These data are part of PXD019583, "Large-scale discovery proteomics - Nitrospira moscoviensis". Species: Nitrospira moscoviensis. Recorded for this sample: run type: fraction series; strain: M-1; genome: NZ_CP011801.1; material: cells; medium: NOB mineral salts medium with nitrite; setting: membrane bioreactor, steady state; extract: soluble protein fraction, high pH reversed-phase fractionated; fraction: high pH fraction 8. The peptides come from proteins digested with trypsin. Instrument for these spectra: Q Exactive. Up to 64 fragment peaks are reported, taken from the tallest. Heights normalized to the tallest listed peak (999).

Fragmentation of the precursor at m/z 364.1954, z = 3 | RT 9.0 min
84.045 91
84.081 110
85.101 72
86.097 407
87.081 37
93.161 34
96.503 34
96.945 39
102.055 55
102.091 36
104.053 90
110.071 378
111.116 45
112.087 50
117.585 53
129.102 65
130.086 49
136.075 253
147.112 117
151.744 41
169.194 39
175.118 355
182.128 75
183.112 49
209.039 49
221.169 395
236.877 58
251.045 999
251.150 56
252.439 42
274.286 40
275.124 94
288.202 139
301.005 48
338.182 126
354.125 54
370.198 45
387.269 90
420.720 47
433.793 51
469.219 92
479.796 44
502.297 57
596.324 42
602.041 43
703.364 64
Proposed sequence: LHHSNDVLR (confidence 99%)
Modifications: none; Monoisotopic mass: 1089.5679 Da; Mass error: -3.3 ppm; Intensity explained: 32%; Cleavages seen: 6 of 8; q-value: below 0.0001; From protein: histidine kinase (NITMOv2_2703, A0A0K2GE31); Location: 1969-1977; Organism: Nitrospira moscoviensis; Residues whose order the peaks leave open: L1-H2, S4-N5
Peak labels:
imm. L/I: 86.097
imm. H: 110.071
imm. R-NH3: 112.087
y(1): 175.118
b(2): 251.150
y(2): 288.202
b(3)-H2O: 370.198
y(3): 387.269
y(7)(2+): 420.720
y(4): 502.297
y(6): 703.364